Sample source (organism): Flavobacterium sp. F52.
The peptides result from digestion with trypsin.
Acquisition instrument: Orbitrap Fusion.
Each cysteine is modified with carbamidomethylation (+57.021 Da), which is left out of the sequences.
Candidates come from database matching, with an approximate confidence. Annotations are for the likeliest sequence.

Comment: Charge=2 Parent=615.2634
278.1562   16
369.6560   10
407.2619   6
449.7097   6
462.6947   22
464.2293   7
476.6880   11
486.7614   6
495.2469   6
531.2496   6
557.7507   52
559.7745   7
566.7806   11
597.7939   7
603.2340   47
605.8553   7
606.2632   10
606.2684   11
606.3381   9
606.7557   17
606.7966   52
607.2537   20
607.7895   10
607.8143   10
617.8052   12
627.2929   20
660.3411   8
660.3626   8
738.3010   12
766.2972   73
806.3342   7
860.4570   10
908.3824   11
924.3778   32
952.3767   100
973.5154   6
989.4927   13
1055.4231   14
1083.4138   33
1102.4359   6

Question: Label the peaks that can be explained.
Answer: 464.23 -> y3 | 627.29 -> y4 | 449.71 -> y6^2+ | 557.75 -> y8^2+ | 603.23 -> b5 | 766.30 -> b6 | 952.38 -> b7 | 476.69 -> b7^2+ | 1083.41 -> b8 | 738.30 -> a6 | 924.38 -> a7 | 1055.42 -> a8 | 606.26 -> precursor-18^2+ | 606.76 -> precursor-17^2+ | 607.25 -> precursor-17^2+ iso1

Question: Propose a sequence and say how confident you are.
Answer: DSERDYWMK
Assignment confidence: very high, 99%
Alternative assignments: none

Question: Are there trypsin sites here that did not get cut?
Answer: n = 1; after R4.

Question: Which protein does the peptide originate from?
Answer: ATP-dependent Clp protease proteolytic subunit (clpP, A0A109Q6N6, Flavobacterium columnare), residues 194 to 202 (shared; other genes: 1).

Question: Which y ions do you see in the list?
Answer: y3, y4, y6 and y8.